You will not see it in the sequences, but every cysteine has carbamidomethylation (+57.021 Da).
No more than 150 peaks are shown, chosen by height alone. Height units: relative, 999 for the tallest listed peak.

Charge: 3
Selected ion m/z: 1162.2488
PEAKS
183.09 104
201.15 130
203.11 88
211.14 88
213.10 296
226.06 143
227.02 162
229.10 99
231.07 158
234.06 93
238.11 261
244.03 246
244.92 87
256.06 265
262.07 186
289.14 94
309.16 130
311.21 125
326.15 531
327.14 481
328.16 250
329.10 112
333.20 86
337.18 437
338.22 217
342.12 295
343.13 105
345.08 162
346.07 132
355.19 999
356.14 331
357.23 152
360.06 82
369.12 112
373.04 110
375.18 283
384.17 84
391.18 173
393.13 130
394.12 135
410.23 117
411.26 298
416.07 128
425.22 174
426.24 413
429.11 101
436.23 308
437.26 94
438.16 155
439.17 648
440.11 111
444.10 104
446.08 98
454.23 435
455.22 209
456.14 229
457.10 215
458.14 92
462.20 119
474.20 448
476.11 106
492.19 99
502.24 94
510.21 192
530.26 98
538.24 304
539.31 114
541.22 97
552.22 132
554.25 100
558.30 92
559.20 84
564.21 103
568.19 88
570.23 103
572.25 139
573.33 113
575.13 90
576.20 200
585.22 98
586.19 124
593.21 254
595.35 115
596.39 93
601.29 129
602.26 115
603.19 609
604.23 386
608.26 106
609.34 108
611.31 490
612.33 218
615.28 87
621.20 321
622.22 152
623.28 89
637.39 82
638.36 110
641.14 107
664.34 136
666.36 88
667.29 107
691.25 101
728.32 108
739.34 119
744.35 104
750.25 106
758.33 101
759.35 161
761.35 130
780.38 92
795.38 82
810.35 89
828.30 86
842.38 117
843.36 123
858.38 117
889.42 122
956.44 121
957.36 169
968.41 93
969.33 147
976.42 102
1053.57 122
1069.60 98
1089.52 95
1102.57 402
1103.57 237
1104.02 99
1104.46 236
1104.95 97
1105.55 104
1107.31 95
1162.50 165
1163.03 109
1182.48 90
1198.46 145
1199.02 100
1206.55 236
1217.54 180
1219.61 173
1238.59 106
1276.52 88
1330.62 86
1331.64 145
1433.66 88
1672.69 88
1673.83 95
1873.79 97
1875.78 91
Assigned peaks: 262.07 -> y2 +DK; 375.18 -> y3 +L; 611.31 -> y5 +HV; 758.33 -> y6 +F; 1102.57 -> y9 +GTW; 1217.54 -> y10 +D; 1330.62 -> y11 +I; 1672.69 -> y14 +NDI; 1873.79 -> y17 +GGS; 1206.55 -> y22++; 231.07 -> b2 +ET; 360.06 -> b3 +E; 621.20 -> b5 +NF; 213.10 -> b2-H2O; 342.12 -> b3-H2O; 456.14 -> b4-H2O; 603.19 -> b5-H2O; 858.38 -> b8-H2O; 957.36 -> b9-H2O; 203.11 -> a2; 474.20 -> b4 or y4; 612.33 -> y5 isotope; 622.22 -> b5 isotope; 1103.57 -> y9 isotope; 1673.83 -> y14 isotope
Interpretation: ETENFPGTVVPIDLVGGSNDIIDGTWFHVLDK
Probability correct: 0.90
Modifications: none
Share of listed intensity explained: 22%
Cleavages seen: 13 of 31
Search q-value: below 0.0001
From protein: Lipase (Tery_3878, Q10XV8)
Residues: 166-197
Neutral mass: 3483.725 Da
Residues the ladder does not order: E1-T2, N4-F5, P6-V10, P11-V15, G16-S18, N19-I21, G24-W26, H28-V29, D31-K32

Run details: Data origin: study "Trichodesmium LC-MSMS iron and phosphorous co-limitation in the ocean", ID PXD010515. The sample was obtained from Trichodesmium erythraeum IMS101. Conditions of this sample: strain: IMS101. Proteins were subjected to digestion with trypsin. Which instrument? Orbitrap Fusion. Expect fragment mass errors of up to 0.5 m/z.